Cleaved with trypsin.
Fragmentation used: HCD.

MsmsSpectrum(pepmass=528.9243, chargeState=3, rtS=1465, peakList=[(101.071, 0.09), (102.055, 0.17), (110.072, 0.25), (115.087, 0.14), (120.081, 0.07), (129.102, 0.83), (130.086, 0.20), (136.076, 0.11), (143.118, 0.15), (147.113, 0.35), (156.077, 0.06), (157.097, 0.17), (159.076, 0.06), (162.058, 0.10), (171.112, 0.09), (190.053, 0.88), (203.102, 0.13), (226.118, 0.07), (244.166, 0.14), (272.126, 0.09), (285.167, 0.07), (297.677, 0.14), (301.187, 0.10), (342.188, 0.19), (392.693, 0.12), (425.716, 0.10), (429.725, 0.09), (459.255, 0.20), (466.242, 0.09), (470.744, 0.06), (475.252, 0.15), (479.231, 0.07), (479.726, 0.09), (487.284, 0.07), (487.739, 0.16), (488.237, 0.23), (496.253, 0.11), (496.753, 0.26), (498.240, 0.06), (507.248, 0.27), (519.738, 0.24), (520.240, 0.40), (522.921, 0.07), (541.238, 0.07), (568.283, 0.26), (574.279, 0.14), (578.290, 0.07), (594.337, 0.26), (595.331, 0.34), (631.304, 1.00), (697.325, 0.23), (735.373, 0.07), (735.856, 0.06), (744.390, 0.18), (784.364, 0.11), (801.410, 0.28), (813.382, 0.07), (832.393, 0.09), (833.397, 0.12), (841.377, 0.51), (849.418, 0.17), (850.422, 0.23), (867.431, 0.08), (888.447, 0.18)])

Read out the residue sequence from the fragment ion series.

Precursor neutral mass is 1583.751 Da (m/z 528.9243, charge state 3+).

y series, read from the C-terminus, beginning at water plus a proton (19.018):
y1 147.113: +128.095 = K
y2 244.166: +97.053 = P
y3 301.187: +57.021 = G
y5 459.255: +158.068 = a gap, perhaps A + S, or G + T
y6 574.279: +115.024 = D
y7 631.304: +57.025 = G
y8 744.390: +113.086 = L/I
y9 801.410: +57.020 = G
y10 888.447: +87.037 = S
Interval from the last y ion to the full peptide (MH+): 696.31 = a gap, left open

b ladder, read from the N-terminal end, beginning with a proton (1.007):
b2 285.167: +284.160 = a gap, perhaps Q + R
b3 342.188: +57.021 = G
b5 568.283: +226.095 = a gap, perhaps E + P
b6 697.325: +129.042 = E
b7 784.364: +87.039 = S
b8 841.377: +57.013 = G

That gives (284.160 Da)G(226.095 Da)ESGLGD(158.068 Da)GPK; these steps do not settle the rest. L stands for leucine or isoleucine, which have the same mass.

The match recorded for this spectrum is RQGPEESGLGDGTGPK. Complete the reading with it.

RQ weighs 284.160, for the gap of 284.160.
PE weighs 226.095, for the gap of 226.095.
GT weighs 158.069, for the gap of 158.068.
The whole peptide comes to 1583.754 Da, against 1583.751 measured.

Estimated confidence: very strong
Marked peaks:
mz,ion
147.113,y1
244.166,y2
301.187,y3
459.255,y5
574.279,y6
631.304,y7
744.390,y8
801.410,y9
888.447,y10
285.167,b2
342.188,b3
568.283,b5
697.325,b6
784.364,b7
841.377,b8
129.102,y1-H2O
130.086,y1-NH3
392.693,y9-NH3++
813.382,a8
522.921,p-H2O+++
101.071,imm Q
102.055,imm E